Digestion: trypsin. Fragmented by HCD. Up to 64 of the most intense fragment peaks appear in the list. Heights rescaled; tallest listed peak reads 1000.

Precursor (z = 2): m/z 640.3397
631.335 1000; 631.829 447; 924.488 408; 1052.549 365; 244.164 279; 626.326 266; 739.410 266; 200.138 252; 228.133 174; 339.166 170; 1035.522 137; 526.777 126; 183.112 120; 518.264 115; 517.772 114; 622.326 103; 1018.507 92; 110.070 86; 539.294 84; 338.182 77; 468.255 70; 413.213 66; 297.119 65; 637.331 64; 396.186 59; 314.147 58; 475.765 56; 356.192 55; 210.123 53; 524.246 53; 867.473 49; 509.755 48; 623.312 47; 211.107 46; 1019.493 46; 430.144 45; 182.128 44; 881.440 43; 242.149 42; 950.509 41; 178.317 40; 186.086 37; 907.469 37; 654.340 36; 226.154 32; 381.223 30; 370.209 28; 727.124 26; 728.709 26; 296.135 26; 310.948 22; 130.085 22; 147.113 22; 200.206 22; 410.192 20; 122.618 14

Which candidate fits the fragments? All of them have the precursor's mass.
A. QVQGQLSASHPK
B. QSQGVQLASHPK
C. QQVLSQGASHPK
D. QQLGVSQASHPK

Choose A, QVQGQLSASHPK. Series b and y, matched ions: 15 for A, 5 for B, 7 for C and 6 for D.

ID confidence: 99%
Ions assigned: 110.070: immonium H, 130.085: y_1-NH3, 147.113: y_1, 186.086: int. QG, 200.138: a_2, 210.123: b_2-H2O, 211.107: b_2-NH3, 226.154: y_2-H2O, 228.133: b_2, 242.149: int. QL, 244.164: y_2, 296.135: int. ASH, 314.147: int. QGQ, 338.182: b_3-H2O, 339.166: b_3-NH3, 356.192: b_3, 370.209: y_7²⁺, 381.223: y_3, 396.186: b_4-NH3, 413.213: b_4, 468.255: y_4, 509.755: b_10-H2O²⁺, 517.772: y_10-H2O²⁺, 518.264: y_10-NH3²⁺, 524.246: b_5-NH3, 526.777: y_10²⁺, 539.294: y_5, 626.326: y_6, 631.335: precursor-H2O²⁺, 631.829: precursor-NH3²⁺, 637.331: b_6-NH3, 739.410: y_7, 867.473: y_8, 881.440: b_9-H2O, 907.469: y_9-NH3, 924.488: y_9, 1018.507: b_10-H2O, 1019.493: b_10-NH3, 1035.522: y_10-NH3, 1052.549: y_10